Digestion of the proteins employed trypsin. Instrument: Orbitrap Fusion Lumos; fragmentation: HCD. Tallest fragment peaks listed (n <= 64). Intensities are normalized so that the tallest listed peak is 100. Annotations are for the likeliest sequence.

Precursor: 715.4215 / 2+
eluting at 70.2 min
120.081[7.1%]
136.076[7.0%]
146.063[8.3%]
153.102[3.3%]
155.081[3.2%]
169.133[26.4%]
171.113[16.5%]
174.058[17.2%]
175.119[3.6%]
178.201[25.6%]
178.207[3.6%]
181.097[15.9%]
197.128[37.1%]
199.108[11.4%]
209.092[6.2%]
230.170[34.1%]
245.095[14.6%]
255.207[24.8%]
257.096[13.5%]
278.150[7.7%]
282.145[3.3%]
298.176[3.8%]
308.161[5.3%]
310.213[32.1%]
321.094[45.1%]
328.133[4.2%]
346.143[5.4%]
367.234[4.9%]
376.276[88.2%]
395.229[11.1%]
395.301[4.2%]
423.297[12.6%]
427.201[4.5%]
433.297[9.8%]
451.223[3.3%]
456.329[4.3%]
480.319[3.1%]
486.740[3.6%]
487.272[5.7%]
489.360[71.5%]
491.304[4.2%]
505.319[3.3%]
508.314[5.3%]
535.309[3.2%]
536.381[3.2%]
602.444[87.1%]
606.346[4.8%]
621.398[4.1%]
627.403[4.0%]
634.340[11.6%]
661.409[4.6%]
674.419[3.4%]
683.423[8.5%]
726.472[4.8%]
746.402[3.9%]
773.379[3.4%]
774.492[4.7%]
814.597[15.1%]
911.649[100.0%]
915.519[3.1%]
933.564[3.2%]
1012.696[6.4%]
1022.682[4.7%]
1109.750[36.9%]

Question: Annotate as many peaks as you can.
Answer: y1 +K[+229.1629] at 376.276, y2 +L at 489.360, y3 +L at 602.444, y5 +VI at 814.597, y6 +P at 911.649, y6++ at 456.329, y7 +T at 1012.696, y8 +P at 1109.750, b1 +[+42.0106]-M at 174.058, b2 +M[+15.9949] at 321.094, b2-CH4SO at 257.096, a1 at 146.063, parent-CH4SO++ at 683.423, int. PV-CO at 169.133, int. PT-CO at 171.113, int. PT-H2O at 181.097, int. PV at 197.128, int. PT at 199.108, int. M[+15.9949]P at 245.095, int. TPV at 298.176, int. PVI at 310.213, int. M[+15.9949]PT-H2O at 328.133, int. M[+15.9949]PT at 346.143, int. PTPV at 395.229, int. PVIL at 423.297, int. PTPVI at 508.314, int. PVILL at 536.381, int. PTPVIL at 621.398, cleaved tag at 230.170

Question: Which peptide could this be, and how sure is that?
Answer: [+42.0106]-MM[+15.9949]PTPVILLK[+229.1629], 95%

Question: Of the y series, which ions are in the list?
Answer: y1, y2, y3, y5, y6, y7 and y8.

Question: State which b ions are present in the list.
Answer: b1 and b2.